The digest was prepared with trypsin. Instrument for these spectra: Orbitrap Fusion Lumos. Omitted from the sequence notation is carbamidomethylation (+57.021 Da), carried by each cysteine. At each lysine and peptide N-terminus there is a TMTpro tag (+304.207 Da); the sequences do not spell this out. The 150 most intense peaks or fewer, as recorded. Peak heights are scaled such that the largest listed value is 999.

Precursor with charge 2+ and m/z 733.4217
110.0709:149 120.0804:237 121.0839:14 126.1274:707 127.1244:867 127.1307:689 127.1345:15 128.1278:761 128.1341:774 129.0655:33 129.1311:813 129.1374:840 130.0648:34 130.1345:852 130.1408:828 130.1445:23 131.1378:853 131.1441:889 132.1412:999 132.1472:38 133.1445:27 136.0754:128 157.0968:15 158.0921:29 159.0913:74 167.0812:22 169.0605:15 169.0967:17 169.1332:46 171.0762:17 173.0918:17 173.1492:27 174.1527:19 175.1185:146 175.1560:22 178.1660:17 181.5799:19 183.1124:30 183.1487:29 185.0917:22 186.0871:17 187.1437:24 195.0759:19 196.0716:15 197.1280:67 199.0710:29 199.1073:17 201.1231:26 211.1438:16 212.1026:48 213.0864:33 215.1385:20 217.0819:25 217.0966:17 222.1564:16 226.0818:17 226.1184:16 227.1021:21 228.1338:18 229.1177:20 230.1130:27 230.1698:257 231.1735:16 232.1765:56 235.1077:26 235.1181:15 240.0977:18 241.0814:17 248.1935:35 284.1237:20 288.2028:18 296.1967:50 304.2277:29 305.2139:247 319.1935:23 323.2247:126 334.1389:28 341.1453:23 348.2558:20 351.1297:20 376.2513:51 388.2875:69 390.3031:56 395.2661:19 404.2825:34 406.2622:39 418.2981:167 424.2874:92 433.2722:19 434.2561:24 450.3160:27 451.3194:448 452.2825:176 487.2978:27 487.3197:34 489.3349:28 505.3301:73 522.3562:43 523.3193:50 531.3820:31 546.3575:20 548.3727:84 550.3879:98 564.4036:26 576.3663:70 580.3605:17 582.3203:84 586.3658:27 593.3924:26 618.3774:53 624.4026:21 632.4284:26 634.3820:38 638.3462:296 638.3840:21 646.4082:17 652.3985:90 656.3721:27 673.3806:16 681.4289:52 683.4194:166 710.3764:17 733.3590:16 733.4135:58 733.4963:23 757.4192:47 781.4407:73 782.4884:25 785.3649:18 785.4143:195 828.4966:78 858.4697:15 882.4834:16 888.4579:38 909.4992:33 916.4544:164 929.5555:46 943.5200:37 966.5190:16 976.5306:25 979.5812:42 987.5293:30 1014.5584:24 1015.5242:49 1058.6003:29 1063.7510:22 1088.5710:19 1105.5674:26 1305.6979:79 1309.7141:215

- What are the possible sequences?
  FADFMVK
Confidence in the match: high, 99%

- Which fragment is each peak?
  - imm. F, 120.0804
- imm. F 13C, 121.0839
- reporter, 126.1274
- reporter, 127.1244
- reporter, 127.1307
- reporter, 127.1345
- reporter, 128.1278
- reporter, 128.1341
- reporter, 129.1311
- reporter, 129.1374
- reporter, 130.1345
- reporter, 130.1408
- reporter, 130.1445
- reporter, 131.1378
- reporter, 131.1441
- reporter, 132.1412
- reporter, 132.1472
- reporter, 133.1445
- tag ion, 305.2139
- internal ADF, 334.1389
- a1, 424.2874
- y1, 451.3194
- b1, 452.2825
- b2, 523.3193
- y2, 550.3879
- b3, 638.3462
- y3, 681.4289
- a4, 757.4192
- b4, 785.4143
- y4, 828.4966
- a5, 888.4579
- b5, 916.4544
- y5, 943.5200
- a6, 987.5293
- y6, 1014.5584
- b6, 1015.5242

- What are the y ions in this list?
  y1, y2, y3, y4, y5 and y6.

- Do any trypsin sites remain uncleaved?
  Missed cleavages: none.